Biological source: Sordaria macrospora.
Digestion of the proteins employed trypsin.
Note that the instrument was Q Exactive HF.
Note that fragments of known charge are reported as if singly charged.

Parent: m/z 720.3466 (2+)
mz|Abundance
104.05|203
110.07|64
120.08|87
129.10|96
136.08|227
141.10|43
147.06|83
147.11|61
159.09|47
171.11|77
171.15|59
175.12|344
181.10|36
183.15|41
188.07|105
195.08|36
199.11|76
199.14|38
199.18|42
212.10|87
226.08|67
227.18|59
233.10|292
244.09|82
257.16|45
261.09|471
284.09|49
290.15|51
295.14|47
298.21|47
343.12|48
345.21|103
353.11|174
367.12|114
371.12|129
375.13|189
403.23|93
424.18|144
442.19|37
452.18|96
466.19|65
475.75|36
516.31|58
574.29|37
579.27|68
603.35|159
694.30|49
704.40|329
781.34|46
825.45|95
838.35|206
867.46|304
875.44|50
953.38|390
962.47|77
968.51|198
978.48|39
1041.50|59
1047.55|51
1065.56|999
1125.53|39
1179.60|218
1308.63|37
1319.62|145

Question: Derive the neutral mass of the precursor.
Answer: Taking the proton mass 1.00728 off the m/z and then multiplying by 2 gives 1438.679 Da.

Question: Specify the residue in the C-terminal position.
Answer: Residue: arginine (R).

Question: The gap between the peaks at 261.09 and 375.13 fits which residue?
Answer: The gap is 114.04, which matches asparagine (N), residue mass 114.04.

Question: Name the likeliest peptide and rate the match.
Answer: MENPTYTSILDR, high, 99%

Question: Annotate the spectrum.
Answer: 104.05 Imm-M, 136.08 Imm-Y, 171.11 internal-PT-CO, 175.12 y1, 181.10 internal-PT-H2O, 199.11 internal-PT, 199.18 internal-IL-CO, 212.10 internal-NP, 226.08 internal-EN-H2O, 227.18 internal-IL, 233.10 a2, 244.09 internal-EN, 261.09 b2, 290.15 y2, 375.13 b3, 403.23 y3, 475.75 y8-H2O++, 516.31 y4, 603.35 y5, 704.40 y6, 867.46 y7, 968.51 y8, 1047.55 y9-H2O, 1065.56 y9, 1179.60 y10

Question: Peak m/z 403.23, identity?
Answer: The ion y3 gives the peak at m/z 403.23; it corresponds to the last 3 residues (LDR), charge 1+.

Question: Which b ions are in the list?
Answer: b2 and b3.

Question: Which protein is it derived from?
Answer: Uncharacterized protein (SMACR_01844, A0A8S9A3L2), residues 377 to 388.

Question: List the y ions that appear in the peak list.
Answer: y1, y2, y3, y4, y5, y6, y7, y8, y9 and y10.